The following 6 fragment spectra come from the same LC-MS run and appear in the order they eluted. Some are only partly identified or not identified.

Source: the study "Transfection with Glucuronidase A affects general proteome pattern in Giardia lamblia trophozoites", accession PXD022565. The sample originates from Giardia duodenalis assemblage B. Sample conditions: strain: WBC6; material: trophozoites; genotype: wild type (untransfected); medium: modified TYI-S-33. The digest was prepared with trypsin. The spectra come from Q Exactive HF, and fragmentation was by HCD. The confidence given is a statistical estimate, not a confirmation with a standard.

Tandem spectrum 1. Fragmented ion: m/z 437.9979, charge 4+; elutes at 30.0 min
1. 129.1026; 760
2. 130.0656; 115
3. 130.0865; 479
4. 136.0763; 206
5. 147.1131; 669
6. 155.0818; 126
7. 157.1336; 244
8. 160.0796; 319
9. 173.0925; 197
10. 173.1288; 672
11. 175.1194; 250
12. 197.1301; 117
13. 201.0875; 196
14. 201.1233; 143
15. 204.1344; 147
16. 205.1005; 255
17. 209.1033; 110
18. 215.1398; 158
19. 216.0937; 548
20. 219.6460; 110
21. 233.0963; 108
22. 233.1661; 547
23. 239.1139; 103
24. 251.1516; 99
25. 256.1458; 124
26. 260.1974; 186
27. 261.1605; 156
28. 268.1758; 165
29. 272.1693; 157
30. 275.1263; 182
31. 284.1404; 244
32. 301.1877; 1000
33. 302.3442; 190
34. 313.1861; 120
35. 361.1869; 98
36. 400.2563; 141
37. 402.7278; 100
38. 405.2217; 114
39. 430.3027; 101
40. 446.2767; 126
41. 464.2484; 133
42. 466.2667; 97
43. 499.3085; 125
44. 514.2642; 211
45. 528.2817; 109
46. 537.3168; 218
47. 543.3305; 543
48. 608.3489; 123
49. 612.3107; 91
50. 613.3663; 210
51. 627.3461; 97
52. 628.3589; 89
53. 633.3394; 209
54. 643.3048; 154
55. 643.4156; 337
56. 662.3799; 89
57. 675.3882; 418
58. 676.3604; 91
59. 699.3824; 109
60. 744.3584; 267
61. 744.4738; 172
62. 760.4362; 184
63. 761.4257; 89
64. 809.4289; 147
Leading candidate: unassigned

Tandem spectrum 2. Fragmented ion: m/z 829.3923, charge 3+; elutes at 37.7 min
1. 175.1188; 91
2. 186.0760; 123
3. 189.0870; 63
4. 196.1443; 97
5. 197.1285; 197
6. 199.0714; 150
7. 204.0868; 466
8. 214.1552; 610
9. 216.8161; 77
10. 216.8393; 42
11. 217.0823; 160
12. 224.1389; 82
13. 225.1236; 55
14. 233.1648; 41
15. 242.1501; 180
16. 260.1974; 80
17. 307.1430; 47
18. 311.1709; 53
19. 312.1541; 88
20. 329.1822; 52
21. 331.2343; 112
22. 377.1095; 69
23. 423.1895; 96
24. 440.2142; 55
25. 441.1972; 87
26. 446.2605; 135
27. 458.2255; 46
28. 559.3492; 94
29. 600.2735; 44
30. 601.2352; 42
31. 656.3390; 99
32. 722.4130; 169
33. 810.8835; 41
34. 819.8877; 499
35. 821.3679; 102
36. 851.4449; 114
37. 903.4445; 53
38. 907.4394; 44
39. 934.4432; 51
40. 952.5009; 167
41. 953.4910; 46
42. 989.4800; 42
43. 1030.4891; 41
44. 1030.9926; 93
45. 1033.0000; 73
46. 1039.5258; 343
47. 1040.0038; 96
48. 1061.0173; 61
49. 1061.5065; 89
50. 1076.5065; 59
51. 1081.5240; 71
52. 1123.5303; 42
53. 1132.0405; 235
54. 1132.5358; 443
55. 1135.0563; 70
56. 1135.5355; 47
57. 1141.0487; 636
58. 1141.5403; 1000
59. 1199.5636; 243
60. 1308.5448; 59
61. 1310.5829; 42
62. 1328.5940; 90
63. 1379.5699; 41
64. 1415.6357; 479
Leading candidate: IKDMC(+57.02)LAAFQSDATISNEDQTK
Conf.: toss-up
Fragment matches:
ion	m/z
y7	821.3679
y8	934.4432
b8	903.4445

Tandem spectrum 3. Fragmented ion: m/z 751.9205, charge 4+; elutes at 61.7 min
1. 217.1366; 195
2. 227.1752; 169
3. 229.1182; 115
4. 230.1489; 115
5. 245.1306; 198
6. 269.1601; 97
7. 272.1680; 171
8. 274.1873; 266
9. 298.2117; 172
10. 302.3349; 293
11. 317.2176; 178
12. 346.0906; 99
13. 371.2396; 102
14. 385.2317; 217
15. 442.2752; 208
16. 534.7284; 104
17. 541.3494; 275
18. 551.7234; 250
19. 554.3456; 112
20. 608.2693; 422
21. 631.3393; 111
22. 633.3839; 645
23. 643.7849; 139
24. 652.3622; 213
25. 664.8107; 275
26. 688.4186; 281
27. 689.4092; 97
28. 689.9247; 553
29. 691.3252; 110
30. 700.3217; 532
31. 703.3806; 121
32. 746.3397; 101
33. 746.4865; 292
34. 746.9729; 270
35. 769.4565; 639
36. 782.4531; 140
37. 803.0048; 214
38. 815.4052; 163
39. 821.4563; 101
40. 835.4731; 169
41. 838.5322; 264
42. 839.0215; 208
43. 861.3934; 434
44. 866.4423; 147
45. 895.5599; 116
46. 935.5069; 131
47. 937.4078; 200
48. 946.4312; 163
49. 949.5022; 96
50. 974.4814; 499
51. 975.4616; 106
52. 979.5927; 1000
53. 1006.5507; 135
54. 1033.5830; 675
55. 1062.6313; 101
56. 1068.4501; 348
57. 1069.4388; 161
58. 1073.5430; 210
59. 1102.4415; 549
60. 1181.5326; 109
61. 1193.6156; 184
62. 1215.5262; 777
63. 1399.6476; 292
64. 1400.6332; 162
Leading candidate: unknown

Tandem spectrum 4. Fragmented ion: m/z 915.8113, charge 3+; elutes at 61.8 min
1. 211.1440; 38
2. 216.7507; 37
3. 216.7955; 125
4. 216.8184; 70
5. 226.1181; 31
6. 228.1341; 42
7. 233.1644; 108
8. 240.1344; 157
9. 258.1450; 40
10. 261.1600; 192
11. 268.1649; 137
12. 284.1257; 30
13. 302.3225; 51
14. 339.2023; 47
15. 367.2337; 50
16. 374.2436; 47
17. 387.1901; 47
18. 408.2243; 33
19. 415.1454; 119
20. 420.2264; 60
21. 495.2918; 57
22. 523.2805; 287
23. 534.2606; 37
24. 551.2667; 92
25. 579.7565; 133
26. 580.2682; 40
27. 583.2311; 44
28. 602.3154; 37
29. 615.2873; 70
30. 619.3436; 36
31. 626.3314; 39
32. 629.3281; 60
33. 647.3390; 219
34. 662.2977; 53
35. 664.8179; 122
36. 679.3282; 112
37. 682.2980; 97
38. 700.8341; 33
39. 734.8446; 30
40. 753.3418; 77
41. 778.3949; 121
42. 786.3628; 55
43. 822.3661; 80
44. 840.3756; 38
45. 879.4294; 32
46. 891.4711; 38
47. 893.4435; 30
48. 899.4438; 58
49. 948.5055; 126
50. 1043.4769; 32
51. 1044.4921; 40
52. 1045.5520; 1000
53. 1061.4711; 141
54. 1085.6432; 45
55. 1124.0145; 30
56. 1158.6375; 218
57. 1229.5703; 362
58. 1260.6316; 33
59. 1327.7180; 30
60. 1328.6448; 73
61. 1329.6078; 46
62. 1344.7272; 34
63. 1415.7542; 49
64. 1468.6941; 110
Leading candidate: not identified

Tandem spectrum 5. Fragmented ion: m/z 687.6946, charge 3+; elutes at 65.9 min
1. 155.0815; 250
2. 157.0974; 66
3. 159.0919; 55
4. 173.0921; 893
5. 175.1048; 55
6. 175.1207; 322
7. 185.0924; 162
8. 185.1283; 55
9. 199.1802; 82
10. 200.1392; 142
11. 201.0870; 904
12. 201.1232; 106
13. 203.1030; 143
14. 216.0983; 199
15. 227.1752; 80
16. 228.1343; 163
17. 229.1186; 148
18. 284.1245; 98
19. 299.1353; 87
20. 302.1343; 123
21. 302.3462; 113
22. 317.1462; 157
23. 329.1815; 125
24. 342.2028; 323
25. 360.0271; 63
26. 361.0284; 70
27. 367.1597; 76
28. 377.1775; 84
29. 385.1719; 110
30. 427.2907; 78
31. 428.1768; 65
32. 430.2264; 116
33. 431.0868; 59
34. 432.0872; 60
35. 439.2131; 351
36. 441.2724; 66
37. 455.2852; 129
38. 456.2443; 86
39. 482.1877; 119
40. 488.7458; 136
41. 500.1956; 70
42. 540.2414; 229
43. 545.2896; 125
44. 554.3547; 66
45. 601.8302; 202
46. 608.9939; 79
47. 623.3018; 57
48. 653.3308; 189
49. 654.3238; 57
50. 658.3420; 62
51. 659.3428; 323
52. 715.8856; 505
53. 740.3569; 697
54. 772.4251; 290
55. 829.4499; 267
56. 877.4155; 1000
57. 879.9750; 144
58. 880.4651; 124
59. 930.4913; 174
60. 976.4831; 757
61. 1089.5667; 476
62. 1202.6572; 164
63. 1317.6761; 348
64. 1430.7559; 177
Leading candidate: unknown

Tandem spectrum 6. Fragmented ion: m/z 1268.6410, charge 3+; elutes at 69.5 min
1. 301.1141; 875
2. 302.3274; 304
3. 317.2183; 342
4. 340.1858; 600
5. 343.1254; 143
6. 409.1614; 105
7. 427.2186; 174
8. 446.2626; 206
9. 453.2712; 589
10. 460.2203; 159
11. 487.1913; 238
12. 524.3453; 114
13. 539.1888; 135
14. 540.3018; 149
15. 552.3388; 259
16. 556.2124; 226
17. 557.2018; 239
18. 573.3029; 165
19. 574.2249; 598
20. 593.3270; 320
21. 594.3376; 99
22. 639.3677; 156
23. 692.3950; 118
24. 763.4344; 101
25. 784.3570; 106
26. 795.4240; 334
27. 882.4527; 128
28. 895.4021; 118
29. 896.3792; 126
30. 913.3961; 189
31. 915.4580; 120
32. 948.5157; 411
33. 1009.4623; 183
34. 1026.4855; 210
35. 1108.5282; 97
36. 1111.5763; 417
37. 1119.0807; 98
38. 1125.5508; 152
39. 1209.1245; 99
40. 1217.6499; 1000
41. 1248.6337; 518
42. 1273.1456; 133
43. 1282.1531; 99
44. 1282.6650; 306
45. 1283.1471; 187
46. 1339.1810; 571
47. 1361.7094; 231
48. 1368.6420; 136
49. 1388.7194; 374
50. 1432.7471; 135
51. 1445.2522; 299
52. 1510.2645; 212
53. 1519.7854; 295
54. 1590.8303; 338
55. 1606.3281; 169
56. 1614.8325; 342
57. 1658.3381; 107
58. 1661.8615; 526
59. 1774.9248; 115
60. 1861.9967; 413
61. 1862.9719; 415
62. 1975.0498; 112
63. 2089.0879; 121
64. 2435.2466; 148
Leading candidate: none found